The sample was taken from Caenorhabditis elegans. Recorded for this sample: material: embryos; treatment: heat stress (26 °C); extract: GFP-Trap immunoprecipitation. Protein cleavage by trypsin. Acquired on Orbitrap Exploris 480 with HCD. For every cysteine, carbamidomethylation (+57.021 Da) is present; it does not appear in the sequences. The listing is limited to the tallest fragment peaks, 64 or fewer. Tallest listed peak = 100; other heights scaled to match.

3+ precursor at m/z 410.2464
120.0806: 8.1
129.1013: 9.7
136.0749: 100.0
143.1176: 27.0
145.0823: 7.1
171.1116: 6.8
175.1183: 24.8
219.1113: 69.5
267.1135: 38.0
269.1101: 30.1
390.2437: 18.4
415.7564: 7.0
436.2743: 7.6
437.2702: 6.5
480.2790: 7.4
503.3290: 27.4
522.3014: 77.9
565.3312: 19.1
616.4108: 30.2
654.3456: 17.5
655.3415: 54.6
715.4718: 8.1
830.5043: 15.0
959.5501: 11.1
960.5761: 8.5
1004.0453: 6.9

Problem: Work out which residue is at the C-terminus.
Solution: Residue: arginine (R).

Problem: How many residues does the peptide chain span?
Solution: Length: 11 residues.

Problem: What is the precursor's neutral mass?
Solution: From (m/z − 1.00728) × 3 we get 1227.717 Da.

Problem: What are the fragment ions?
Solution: y1 175.1183, y3 390.2437, y4 503.3290, y5 616.4108, y6 715.4718, y7 830.5043, y7^2+ 415.7564, y8 959.5501, y8^2+ 480.2790, y10^2+ 565.3312, a2 129.1013

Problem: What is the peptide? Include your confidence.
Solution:
  VGIEDVIISKR (confidence 99%)

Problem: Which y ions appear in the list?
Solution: y1, y3, y4, y5, y6, y7, y8 and y10.

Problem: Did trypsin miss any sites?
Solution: 1 missed, following K10.

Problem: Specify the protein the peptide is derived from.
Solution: Pre-mRNA-splicing factor Syf1/CRNKL1-like C-terminal HAT-repeats domain-containing protein (syf-3, A9D4S6), residues 311 to 321.